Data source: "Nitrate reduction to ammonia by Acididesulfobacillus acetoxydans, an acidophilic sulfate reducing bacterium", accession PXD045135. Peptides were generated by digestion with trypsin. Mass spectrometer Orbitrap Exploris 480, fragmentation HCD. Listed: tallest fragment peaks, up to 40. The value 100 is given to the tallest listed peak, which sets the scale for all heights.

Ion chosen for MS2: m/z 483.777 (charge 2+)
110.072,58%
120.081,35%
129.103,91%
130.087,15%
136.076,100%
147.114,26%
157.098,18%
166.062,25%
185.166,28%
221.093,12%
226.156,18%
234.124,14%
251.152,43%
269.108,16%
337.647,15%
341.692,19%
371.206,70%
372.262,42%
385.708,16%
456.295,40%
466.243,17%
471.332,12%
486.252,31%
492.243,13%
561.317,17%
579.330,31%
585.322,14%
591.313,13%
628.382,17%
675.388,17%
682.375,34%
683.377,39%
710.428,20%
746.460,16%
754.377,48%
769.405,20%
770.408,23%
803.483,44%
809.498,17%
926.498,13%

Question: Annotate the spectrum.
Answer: 147.114: y1, 372.262: y3, 471.332: y4, 746.460: y6, 803.483: y7, 221.093: b2, 129.103: y1-H2O, 130.087: y1-NH3, 120.081: Imm-F, 136.076: Imm-Y

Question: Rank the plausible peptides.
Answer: YGFQVPKK
Conf.: 0.99
Likely co-fragmented peptide: IHTGIGVSPVHMAK [z=3] - 251.152: b2, 486.252: y4, 579.330: b6, 585.322: y5, 682.375: y6, 769.405: y7